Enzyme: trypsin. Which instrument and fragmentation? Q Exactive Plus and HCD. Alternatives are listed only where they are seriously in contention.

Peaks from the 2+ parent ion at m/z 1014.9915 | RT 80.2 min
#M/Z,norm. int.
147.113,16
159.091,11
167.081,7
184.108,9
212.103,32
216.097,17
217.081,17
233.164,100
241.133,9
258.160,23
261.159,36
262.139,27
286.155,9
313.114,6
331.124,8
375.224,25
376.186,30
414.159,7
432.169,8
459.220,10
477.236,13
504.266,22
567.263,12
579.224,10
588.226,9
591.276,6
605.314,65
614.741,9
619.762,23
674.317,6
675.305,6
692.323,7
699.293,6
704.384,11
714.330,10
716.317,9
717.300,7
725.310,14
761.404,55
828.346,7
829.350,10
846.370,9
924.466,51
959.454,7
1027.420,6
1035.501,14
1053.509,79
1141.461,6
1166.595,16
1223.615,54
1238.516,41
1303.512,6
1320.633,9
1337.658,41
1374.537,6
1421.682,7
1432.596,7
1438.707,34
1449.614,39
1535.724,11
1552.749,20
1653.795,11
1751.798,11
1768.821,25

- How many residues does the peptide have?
  The peptide has 18 residues.

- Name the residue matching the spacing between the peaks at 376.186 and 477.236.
  The difference is 101.050, which corresponds to threonine (T), residue mass 101.048.

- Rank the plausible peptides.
  1. FIDTNTNGIEYGVTELDK (high)

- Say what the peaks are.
  233.164 a2, 1053.509 y9, 605.314 y5, 761.404 y7, 1223.615 y11, 924.466 y8, 1337.658 y12, 261.159 b2, 1438.707 y13, 376.186 b3, 262.139 y2, 375.224 y3, 1768.821 y16, 504.266 y4, 1552.749 y14, 216.097 TN internal, 217.081 DT internal, 1166.595 y10, 147.113 y1, 1035.501 y9-H2O, 477.236 b4, 1751.798 y16-NH3, 1535.724 y14-NH3, 704.384 y6, 1653.795 y15, 459.220 b4-H2O, 846.370 b8-NH3, 1320.633 y12-NH3, 432.169 DTNT internal, 331.124 DTN internal, 1421.682 y13-NH3, 692.323 b6, 959.454 b9-NH3, 591.276 b5, 674.317 b6-H2O, 313.114 DTN-H2O internal, 675.305 b6-NH3

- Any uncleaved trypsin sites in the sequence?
  None.

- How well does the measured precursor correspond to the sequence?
  The m/z should be 1014.9917 in theory, so the error is -0.2 ppm.

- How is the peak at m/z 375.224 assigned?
  You are looking at y3 at m/z 375.224, which corresponds to the last 3 residues (LDK), charge 1+.